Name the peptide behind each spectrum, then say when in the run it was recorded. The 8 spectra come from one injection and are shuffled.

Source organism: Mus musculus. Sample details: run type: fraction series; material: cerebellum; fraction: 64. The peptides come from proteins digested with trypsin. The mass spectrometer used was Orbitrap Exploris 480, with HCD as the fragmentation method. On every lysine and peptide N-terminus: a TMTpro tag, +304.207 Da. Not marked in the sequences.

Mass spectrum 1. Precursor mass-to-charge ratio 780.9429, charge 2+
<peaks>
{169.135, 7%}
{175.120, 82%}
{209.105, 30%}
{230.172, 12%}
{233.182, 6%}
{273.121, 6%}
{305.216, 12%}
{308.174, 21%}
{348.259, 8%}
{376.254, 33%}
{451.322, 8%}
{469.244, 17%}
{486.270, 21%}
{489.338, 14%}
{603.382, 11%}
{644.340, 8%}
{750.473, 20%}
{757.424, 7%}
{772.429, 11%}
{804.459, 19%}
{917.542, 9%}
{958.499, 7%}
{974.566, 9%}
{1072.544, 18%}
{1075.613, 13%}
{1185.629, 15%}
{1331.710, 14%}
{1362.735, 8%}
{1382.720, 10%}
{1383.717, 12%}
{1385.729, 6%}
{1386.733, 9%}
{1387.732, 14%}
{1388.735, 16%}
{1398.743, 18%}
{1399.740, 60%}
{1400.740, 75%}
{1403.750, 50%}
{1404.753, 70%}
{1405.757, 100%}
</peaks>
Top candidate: AINSNLGTPVDR
Estimated confidence: 99%
Other candidates: none found
Fragment ions:
175.120  y1
376.254  b1
486.270  y4
804.459  b5
1072.544  y10
469.244  y4-NH3
1185.629  y11
489.338  b2
1075.613  b8
305.216  whole tag
603.382  b3
772.429  precursor-NH3++
917.542  b6
974.566  b7
644.340  y6
348.259  a1
757.424  y7
958.499  y9
273.121  y2-NH3
RT (min): 62.6

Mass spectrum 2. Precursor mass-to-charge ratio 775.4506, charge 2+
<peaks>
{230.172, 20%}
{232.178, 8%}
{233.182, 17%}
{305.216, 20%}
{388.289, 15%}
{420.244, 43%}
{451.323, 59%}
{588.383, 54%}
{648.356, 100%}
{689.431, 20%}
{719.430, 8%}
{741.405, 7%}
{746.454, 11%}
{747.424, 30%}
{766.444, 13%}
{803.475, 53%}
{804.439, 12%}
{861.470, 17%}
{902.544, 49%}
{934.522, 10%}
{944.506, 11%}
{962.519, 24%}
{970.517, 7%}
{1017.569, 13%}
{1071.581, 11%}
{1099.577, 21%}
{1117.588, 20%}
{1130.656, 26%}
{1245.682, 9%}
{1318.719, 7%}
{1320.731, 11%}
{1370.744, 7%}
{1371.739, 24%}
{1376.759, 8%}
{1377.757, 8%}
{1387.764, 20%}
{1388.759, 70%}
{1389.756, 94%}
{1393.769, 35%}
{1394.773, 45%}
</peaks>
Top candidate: DLDVGGTHK
Estimated confidence: 99%
Other candidates: none found
Fragment ions:
648.356  b3
451.323  y1
588.383  y2
803.475  y5
902.544  y6
420.244  b1
747.424  b4
1130.656  y8
962.519  b7
1099.577  b8
305.216  whole tag
689.431  y3
861.470  b6
1017.569  y7
766.444  precursor-H2O++
746.454  y4
1071.581  a8
944.506  b7-H2O
934.522  a7
719.430  a4
RT (min): 47.8

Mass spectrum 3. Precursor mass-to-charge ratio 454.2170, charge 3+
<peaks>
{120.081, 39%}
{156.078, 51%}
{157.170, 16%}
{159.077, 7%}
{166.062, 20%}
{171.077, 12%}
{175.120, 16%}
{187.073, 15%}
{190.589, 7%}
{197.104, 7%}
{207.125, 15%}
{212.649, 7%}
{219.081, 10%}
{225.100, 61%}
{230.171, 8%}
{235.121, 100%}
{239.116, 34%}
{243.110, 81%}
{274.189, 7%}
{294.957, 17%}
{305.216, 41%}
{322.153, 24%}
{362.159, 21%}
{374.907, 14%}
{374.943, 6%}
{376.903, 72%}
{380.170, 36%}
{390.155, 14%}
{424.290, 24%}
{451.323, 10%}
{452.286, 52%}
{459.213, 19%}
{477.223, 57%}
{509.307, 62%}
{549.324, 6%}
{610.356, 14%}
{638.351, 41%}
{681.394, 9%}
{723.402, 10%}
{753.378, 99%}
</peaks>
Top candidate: FGEDMPHSH
Estimated confidence: 99%
Other candidates: none found
Fragment ions:
235.121  int. PH
753.378  b4
243.110  y2
509.307  b2
225.100  y2-H2O
477.223  y4
452.286  b1
156.078  y1
305.216  whole tag
638.351  b3
120.081  F immonium
380.170  y3
239.116  y4++
424.290  a1
322.153  int. PHS
362.159  y3-H2O
459.213  y4-H2O
187.073  int. GE
207.125  int. PH-CO
610.356  a3
190.589  y3++
159.077  int. GE-CO
RT (min): 41.1

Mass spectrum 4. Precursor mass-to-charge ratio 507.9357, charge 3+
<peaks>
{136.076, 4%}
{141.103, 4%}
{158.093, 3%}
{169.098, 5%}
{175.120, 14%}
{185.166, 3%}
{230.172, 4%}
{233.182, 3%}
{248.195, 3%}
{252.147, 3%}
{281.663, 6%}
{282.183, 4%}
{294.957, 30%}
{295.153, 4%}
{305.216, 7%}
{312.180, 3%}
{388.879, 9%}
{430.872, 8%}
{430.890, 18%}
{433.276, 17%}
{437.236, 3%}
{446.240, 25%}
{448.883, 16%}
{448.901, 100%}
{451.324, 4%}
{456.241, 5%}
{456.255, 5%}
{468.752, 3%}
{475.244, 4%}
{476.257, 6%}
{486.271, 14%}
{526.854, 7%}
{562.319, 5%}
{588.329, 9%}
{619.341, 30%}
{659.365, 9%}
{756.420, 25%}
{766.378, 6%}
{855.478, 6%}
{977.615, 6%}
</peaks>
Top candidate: QEGM(+15.99)PALYHR
Estimated confidence: 99%
Other candidates: none found
Fragment ions:
619.341  b3
756.420  y6
433.276  b1
175.120  y1
659.365  y5
588.329  y4
305.216  whole tag
766.378  b4
562.319  b2
295.153  y2-NH3
475.244  y3
136.076  Y immonium
282.183  int. PAL
312.180  y2
158.093  y1-NH3
RT (min): 24.5

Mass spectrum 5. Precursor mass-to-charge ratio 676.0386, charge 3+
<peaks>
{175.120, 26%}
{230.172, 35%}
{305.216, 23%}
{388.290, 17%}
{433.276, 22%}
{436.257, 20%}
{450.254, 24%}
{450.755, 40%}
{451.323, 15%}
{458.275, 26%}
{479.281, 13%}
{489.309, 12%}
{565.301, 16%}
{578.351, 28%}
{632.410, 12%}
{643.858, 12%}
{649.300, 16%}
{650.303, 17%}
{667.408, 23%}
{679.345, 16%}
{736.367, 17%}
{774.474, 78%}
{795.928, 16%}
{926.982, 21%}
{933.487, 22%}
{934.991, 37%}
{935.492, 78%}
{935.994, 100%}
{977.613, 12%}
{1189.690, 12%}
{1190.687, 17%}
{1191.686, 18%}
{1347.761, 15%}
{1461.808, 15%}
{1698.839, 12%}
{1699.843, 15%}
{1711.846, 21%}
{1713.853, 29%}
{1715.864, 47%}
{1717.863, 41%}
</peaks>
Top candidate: MENGPSESKPVSR
Estimated confidence: 99%
Other candidates: none found
Fragment ions:
175.120  y1
458.275  y4
305.216  whole tag
436.257  b1
736.367  b4
565.301  b2
795.928  y12++
679.345  b3
1461.808  y11
1347.761  y10
977.613  y6
489.309  y6++
RT (min): 40.6

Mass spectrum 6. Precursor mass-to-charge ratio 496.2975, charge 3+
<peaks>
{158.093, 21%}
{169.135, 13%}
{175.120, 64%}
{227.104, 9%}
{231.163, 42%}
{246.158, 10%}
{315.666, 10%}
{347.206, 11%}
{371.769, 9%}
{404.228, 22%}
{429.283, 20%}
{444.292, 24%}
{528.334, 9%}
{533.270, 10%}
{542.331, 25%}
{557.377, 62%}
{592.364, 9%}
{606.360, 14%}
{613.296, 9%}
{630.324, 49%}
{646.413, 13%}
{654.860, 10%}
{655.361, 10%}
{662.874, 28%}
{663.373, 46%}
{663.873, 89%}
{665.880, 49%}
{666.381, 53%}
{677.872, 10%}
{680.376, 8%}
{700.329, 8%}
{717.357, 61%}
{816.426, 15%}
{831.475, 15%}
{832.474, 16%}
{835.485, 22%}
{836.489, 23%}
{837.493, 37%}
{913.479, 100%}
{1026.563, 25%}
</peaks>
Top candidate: RIPVSPEQTR
Estimated confidence: 99%
Other candidates: none found
Fragment ions:
913.479  y8
175.120  y1
557.377  b2-NH3
717.357  y6
630.324  y5
231.163  b1++
542.331  b7++
1026.563  y9
404.228  y3
158.093  y1-NH3
429.283  b5++
816.426  y7
606.360  b8++
315.666  y5++
533.270  y4
613.296  y5-NH3
227.104  int. PE
700.329  y6-NH3
RT (min): 36.9

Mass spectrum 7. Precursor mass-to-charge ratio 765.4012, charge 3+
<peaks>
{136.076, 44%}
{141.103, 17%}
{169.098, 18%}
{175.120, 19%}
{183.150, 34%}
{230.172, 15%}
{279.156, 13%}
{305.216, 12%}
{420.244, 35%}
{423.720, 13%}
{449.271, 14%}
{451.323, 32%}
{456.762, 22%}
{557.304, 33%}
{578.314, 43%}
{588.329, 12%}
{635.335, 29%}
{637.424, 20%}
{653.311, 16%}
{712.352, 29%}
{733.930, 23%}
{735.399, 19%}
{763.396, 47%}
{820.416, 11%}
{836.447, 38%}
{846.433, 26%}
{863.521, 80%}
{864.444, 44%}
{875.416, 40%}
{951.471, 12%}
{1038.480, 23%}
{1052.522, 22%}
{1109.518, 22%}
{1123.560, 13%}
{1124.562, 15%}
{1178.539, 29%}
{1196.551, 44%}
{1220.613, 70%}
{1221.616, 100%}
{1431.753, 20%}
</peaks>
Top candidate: SGEGQTPIPATDTFLHYR
Estimated confidence: 99%
Other candidates: none found
Fragment ions:
1221.616  y10 13C
1220.613  y10
763.396  b5
136.076  Y immonium
864.444  b6
578.314  b3
836.447  y6
635.335  b4
846.433  b6-H2O
1052.522  y8
175.120  y1
735.399  y5
1124.562  y9 13C
449.271  b2
1123.560  y9
588.329  y4
951.471  y7
305.216  whole tag
RT (min): 89.3

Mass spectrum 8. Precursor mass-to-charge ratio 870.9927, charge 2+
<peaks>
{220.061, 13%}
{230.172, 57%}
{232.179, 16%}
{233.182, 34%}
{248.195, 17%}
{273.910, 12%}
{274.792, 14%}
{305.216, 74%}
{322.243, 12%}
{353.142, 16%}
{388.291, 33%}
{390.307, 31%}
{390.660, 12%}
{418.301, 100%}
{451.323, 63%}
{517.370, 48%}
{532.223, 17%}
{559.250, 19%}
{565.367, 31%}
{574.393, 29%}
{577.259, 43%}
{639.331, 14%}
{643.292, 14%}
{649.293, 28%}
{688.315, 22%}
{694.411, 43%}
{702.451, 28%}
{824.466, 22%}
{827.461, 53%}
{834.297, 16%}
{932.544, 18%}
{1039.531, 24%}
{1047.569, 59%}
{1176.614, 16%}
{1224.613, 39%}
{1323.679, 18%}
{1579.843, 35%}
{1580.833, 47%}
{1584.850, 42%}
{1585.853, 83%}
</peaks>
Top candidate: LVGQTEDENK
Estimated confidence: 99%
Other candidates: none found
Fragment ions:
418.301  b1
305.216  whole tag
451.323  y1
1047.569  b7
517.370  b2
694.411  y3
1224.613  y8
565.367  y2
390.307  a1
574.393  b3
702.451  b4
1039.531  y6
1323.679  y9
932.544  b6
1176.614  b8
RT (min): 58.6